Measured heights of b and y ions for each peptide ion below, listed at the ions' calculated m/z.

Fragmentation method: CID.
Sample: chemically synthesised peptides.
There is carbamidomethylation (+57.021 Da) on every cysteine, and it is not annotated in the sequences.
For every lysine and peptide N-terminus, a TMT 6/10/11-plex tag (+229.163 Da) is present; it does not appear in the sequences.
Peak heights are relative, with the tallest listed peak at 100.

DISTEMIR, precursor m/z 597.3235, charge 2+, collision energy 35
[175.119, 14] "y1"
[288.203, 3] "y2"
[345.197, 60] "b1"
[419.243, 51] "y3"
[458.281, 15] "b2"
[545.313, 13] "b3"
[548.286, 9] "y4"
[646.361, 8] "b4"
[649.334, 7] "y5"
[736.366, 33] "y6"
[775.404, 100] "b5"
[849.450, 74] "y7"
[906.444, 97] "b6"
[1019.528, 55] "b7"

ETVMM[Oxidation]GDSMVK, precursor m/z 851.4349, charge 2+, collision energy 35
[359.213, 12] "b1"
[376.276, 25] "y1"
[460.260, 12] "b2"
[559.329, 25] "b3"
[690.369, 25] "b4"
[693.417, 100] "y4"
[865.465, 25] "y6"
[1009.453, 50] "b7"
[1143.541, 12] "y8"
[1326.594, 12] "b10"

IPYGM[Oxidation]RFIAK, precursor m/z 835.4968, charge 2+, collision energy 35
[343.254, 77] "b1"
[376.276, 14] "y1"
[447.313, 8] "y2"
[560.397, 3] "y3"
[603.370, 2] "b3"
[615.847, 4] "y8(2+)"
[647.863, 4] "b9(2+)"
[660.392, 2] "b4"
[664.373, 45] "y9(2+)"
[707.465, 11] "y4"
[807.427, 71] "b5"
[863.566, 3] "y5"
[963.528, 2] "b6"
[1010.602, 1] "y6"
[1067.623, 3] "y7"
[1223.681, 4] "b8"
[1230.687, 7] "y8"
[1294.718, 10] "b9"
[1327.739, 100] "y9"

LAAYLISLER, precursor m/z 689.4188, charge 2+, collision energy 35
[304.162, 2] "y2"
[343.254, 53] "b1"
[414.291, 40] "b2"
[417.246, 4] "y3"
[447.258, 1] "y7(2+)"
[485.328, 44] "b3"
[504.278, 21] "y4"
[617.362, 22] "y5"
[648.392, 55] "b4"
[730.446, 25] "y6"
[761.476, 76] "b5"
[874.560, 56] "b6"
[893.509, 41] "y7"
[961.592, 24] "b7"
[964.546, 52] "y8"
[1035.583, 100] "y9"
[1074.676, 3] "b8"
[1203.719, 45] "b9"

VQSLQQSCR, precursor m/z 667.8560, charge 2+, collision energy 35
[275.624, 3] "y4(2+)"
[329.239, 81] "b1"
[335.150, 11] "y2"
[339.653, 3] "y5(2+)"
[396.195, 3] "y6(2+)"
[422.182, 30] "y3"
[457.297, 78] "b2"
[503.740, 8] "y8(2+)"
[544.329, 89] "b3"
[550.240, 30] "y4"
[657.413, 68] "b4"
[678.299, 24] "y5"
[785.472, 86] "b5"
[791.383, 30] "y6"
[878.415, 68] "y7"
[913.530, 46] "b6"
[1000.562, 30] "b7"
[1006.473, 100] "y8"
[1160.593, 68] "b8"

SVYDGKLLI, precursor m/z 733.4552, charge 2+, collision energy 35
[317.202, 7] "b1"
[358.270, 2] "y3"
[416.271, 11] "b2"
[554.824, 13] "b6(2+)"
[575.358, 1] "y8(2+)"
[579.334, 12] "b3"
[611.366, 31] "b7(2+)"
[667.908, 59] "b8(2+)"
[694.361, 100] "b4"
[715.528, 13] "y4"
[751.382, 1] "b5"
[772.549, 91] "y5"
[887.576, 17] "y6"
[1050.640, 13] "y7"
[1149.708, 4] "y8"

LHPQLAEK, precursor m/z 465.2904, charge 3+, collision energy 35
[289.187, 1] "b3(2+)"
[343.254, 8] "b1"
[345.223, 1] "y4(2+)"
[353.216, 49] "b4(2+)"
[376.276, 15] "y1"
[409.758, 55] "b5(2+)"
[445.276, 19] "b6(2+)"
[457.779, 90] "y6(2+)"
[480.313, 100] "b2"
[505.318, 27] "y2"
[509.798, 8] "b7(2+)"
[576.355, 43] "y3"
[577.366, 15] "b3"
[689.440, 36] "y4"
[705.424, 2] "b4"
[817.498, 2] "y5"

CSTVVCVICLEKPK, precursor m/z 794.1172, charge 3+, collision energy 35
[376.276, 26] "y1"
[390.201, 9] "b1"
[415.797, 26] "y3(2+)"
[473.328, 100] "y2"
[477.233, 5] "b2"
[480.318, 8] "y4(2+)"
[536.860, 12] "y5(2+)"
[578.281, 14] "b3"
[616.875, 30] "y6(2+)"
[673.418, 24] "y7(2+)"
[677.349, 34] "b4"
[722.952, 11] "y8(2+)"
[776.417, 46] "b5"
[802.967, 5] "y9(2+)"
[830.586, 23] "y3"
[852.501, 10] "y10(2+)"
[902.035, 10] "y11(2+)"
[936.448, 21] "b6"
[952.559, 14] "y12(2+)"
[954.511, 81] "b12(2+)"
[959.629, 25] "y4"
[996.075, 21] "y13(2+)"
[1003.038, 3] "b13(2+)"
[1035.516, 24] "b7"
[1072.713, 17] "y5"
[1148.600, 17] "b8"
[1232.744, 25] "y6"
[1308.631, 6] "b9"
[1345.828, 9] "y7"
[1421.715, 3] "b10"
[1444.896, 2] "y8"
[1550.758, 15] "b11"
[1604.927, 3] "y9"
[1908.016, 1] "b12"